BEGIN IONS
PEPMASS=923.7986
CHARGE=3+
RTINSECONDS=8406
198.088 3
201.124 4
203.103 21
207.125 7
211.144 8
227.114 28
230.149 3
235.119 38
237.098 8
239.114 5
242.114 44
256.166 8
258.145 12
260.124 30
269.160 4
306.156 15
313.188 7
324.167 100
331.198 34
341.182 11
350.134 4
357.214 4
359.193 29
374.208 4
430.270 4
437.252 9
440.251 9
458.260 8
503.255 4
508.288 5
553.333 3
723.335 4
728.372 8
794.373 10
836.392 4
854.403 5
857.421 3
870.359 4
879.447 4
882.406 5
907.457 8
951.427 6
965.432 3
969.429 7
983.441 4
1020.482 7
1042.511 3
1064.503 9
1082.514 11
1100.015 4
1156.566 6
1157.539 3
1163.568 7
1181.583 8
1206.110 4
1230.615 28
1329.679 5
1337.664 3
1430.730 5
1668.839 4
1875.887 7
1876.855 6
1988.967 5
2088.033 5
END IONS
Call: TTGVVLDSGDGVTHTVPIYEGYALPHA, probability 99%
Modifications: none
Chemical formula: C124H189N31O41
Monoisotopic mass: 2768.3657 Da
Mass error: +3.0 ppm
Intensity explained: 76%
Bond coverage: 17 of 26
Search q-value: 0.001
Observed mass: 2768.374 Da
Specificity: one end was not made by the enzyme
Fragment ions: y3 324.17, b3-H2O 242.11, int. PH 235.12, a4 331.20, b3 260.12, b4 359.19, y2 227.11, y11 1230.62, b2 203.10, y3-H2O 306.16, int. TGV 258.15, b4-H2O 341.18, y4 437.25, b5-H2O 440.25, int. PI 211.14, int. GVV 256.17, b5 458.26, y7 728.37, y9 1020.48, int. PH-CO 207.13, y22++ 1156.57, int. TH 239.11, y13 1430.73, y12 1329.68, y5 508.29, y21++ 1100.02, int. YEG 350.13, int. PIY 374.21, a5 430.27, y15 1668.84, int. TGVV 357.21, int. PIYEGY 723.34, int. VT 201.12, y20++ 1042.51, b6-H2O 553.33, y8 857.42

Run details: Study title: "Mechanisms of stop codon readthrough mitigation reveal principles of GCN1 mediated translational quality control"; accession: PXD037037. The study covers Caenorhabditis elegans and Homo sapiens. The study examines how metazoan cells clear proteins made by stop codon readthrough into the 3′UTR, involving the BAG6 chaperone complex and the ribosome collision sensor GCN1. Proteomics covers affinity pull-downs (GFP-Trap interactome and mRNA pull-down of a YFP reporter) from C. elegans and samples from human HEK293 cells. The sample was digested using trypsin. Fragmentation by HCD; spectra measured on Q Exactive HF.